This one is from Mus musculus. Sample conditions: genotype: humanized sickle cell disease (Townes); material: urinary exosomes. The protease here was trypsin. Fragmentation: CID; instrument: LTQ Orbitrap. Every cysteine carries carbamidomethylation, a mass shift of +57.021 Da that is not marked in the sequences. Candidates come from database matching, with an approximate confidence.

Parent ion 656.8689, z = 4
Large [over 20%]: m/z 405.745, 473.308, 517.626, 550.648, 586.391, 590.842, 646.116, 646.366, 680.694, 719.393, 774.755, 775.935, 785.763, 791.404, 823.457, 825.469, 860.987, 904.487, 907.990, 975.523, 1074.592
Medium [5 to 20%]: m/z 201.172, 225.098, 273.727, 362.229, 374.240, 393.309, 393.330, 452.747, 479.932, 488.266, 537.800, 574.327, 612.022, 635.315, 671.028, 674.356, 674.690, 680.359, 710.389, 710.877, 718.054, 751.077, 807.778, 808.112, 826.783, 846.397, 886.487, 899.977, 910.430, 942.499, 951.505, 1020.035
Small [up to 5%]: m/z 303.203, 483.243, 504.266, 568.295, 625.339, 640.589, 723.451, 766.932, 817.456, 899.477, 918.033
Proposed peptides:
#1 [Carbamyl]-ILSRYDIAVIQEVRDSHLVAVGK, 0.55
#2 anything else, 0.45
Observed mass: 2623.446 Da
Labelled peaks:
m/z 225.098: internal SH
m/z 303.203: y3
m/z 362.229: y7(2+)
m/z 374.240: y4
m/z 405.745: y8(2+)
m/z 452.747: b7(2+)
m/z 473.308: y5
m/z 479.932: y13(3+)
m/z 488.266: b8(2+)
m/z 517.626: y14(3+)
m/z 537.800: b9(2+)
m/z 550.648: y15(3+)
m/z 574.327: y16(3+)
m/z 586.391: y6
m/z 590.842: y11(2+)
m/z 612.022: y17(3+)
m/z 680.359: b17(3+)
m/z 680.694: b17(3+) iso1
m/z 710.389: y13-18(2+)
m/z 710.877: y13-17(2+)
m/z 718.054: b18(3+)
m/z 719.393: y13(2+)
m/z 723.451: y7
m/z 751.077: b19(3+)
m/z 766.932: y14-18(2+)
m/z 774.755: b20(3+)
m/z 775.935: y14(2+)
m/z 785.763: y21(3+)
m/z 791.404: b6
m/z 807.778: b21(3+)
m/z 808.112: b21(3+) iso1
m/z 823.457: y22(3+)
m/z 825.469: y15(2+)
m/z 826.783: b22(3+)
m/z 860.987: y16(2+)
m/z 899.477: b15-17(2+)
m/z 899.977: b15-17(2+) iso1
m/z 904.487: b7
m/z 907.990: b15(2+)
m/z 942.499: b16-18(2+)
m/z 951.505: b16(2+)
m/z 975.523: b8
m/z 1020.035: b17(2+)
m/z 1074.592: b9